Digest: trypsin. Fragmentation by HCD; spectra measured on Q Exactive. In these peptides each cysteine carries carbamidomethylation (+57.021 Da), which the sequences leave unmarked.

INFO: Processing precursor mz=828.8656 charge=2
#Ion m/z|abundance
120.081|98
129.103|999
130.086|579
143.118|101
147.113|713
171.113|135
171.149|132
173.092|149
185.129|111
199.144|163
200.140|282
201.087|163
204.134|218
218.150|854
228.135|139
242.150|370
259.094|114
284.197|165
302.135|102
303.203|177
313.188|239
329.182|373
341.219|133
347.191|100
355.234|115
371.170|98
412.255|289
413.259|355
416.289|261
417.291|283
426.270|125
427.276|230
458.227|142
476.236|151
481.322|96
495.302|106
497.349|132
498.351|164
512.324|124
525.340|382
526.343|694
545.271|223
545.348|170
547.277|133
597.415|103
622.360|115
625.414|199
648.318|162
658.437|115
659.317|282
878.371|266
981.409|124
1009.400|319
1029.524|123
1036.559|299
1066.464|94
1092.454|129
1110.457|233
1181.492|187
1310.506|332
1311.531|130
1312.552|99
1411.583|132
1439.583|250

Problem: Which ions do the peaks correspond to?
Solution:
- y1 +K, 147.113
- y2 +A, 218.150
- y3 +E, 347.191
- y4 +E, 476.236
- y5 +A, 547.277
- y6 +T, 648.318
- b7, 878.371
- b8 +M, 1009.400
- b9 +T, 1110.457
- b10 +A, 1181.492
- b11 +E, 1310.506
- b12 +E, 1439.583
- y1-H2O, 129.103
- y1-NH3, 130.086
- y2-H2O, 200.140
- y3-H2O, 329.182
- y4-H2O, 458.227
- b9-H2O, 1092.454
- a8, 981.409
- a12, 1411.583
- internal TAE, 302.135
- imm F, 120.081

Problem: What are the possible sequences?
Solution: DTERDNFMTAEEAK (99%)

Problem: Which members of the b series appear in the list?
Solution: b7, b8, b9, b10, b11 and b12.

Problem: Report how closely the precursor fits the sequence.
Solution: theoretical_mz=828.8621; error=+4.2 ppm.

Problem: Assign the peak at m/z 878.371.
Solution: The ion b7 gives the peak at m/z 878.371; it corresponds to the first 7 residues (DTERDNF), charge 1+.